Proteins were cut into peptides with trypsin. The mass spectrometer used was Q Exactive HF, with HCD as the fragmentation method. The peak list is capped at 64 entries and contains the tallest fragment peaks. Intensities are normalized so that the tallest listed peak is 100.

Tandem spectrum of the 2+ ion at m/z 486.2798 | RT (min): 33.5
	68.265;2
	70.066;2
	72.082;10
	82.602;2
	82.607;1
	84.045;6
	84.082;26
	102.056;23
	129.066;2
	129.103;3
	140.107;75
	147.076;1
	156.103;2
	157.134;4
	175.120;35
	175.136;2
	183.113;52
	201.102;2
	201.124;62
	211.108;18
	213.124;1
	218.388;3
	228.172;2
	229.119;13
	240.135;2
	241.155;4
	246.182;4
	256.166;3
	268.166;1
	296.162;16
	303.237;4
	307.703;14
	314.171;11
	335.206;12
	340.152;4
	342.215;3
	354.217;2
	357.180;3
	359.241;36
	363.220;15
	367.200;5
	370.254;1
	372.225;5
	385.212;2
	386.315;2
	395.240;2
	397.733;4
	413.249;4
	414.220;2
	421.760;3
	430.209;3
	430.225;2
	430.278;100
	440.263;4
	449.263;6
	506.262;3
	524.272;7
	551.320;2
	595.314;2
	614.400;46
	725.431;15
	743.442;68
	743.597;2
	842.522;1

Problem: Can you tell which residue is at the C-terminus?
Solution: Arginine, written R.

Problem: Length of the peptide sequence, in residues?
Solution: A total of 7 residues.

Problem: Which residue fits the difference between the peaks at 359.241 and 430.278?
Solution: Taking the difference yields 71.037, in agreement with alanine (A), residue mass 71.037.

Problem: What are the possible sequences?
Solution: EVEK[Propionyl]AK[Propionyl]R
Posterior probability: 90%
Next best: -

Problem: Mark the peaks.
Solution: y1 = 175.120 | y2 = 359.241 | y3 = 430.278 | y4 = 614.400 | y4++ = 307.703 | y5 = 743.442 | y5++ = 372.225 | y6++ = 421.760 | b2 = 229.119 | y2-NH3 = 342.215 | y3-NH3 = 413.249 | y5-H2O = 725.431 | y5-H2O++ = 363.220 | b2-H2O = 211.108 | b3-H2O = 340.152 | b4-H2O = 524.272 | b5-H2O = 595.314 | a1 = 102.056 | a2 = 201.124 | K[Propionyl]A-CO internal = 228.172 | K[Propionyl]A internal = 256.166 | EK[Propionyl]-H2O internal = 296.162 | EK[Propionyl] internal = 314.171 | EK[Propionyl]A-H2O internal = 367.200 | EK[Propionyl]A internal = 385.212 | immonium V = 72.082 | immonium E-H2O = 84.045

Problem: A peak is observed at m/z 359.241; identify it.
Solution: The ion y2 gives the peak at m/z 359.241; it corresponds to the last 2 residues (KR), charge 1+.

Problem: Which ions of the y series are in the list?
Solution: y1, y2, y3, y4, y5 and y6.

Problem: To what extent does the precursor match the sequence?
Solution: Computed m/z 486.2796, giving +0.3 ppm error.

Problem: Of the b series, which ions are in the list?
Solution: b2.